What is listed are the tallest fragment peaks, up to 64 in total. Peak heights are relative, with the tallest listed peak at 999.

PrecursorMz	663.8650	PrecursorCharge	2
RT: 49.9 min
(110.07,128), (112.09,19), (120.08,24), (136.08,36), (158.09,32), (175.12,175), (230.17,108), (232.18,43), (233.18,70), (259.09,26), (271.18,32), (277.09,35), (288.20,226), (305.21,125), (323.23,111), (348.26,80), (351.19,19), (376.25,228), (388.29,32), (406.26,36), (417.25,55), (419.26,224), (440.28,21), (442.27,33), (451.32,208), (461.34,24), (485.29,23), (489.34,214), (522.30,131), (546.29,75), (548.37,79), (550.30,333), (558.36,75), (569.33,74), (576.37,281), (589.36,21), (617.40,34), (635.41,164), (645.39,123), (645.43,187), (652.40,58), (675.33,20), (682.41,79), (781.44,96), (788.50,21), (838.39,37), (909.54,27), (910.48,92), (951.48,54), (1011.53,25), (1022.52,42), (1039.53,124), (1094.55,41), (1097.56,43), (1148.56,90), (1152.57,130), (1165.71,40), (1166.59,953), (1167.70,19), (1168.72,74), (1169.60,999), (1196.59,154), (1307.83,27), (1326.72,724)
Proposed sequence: [TMTpro]-ALYEQ[Deamidated]EIR
Match probability: 99%
PTMs: a TMTpro tag on the N-terminus and deamidation on Q5 | Cleavages seen: 7 of 7 | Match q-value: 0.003 | Protein match: Neurofilament light polypeptide (Nefl, P19527) | Residues: 137-144 | Organism: Rattus norvegicus | Precursor neutral mass: 1325.715 Da | Order not fixed by the main ion series: none
Assigned peaks:
- 175.12: y1 +R
- 288.20: y2 +I
- 417.25: y3 +E
- 546.29: y4 +Q[Deamidated]
- 675.33: y5 +E
- 838.39: y6 +Y
- 951.48: y7 +L
- 376.25: b1 +[TMTpro]-A
- 489.34: b2 +L
- 652.40: b3 +Y
- 781.44: b4 +E
- 910.48: b5 +Q[Deamidated]
- 1039.53: b6 +E
- 158.09: y1-NH3
- 271.18: y2-NH3
- 348.26: a1
- 461.34: a2
- 1011.53: a6
- 1326.72: parent
- 112.09: immonium R-NH3
- 136.08: immonium Y
- 305.21: cleaved tag

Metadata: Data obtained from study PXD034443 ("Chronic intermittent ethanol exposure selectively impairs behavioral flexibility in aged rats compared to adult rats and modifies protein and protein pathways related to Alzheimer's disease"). Sample organism: Rattus norvegicus. Digested with trypsin. Measurements were performed with Q Exactive HF as the instrument.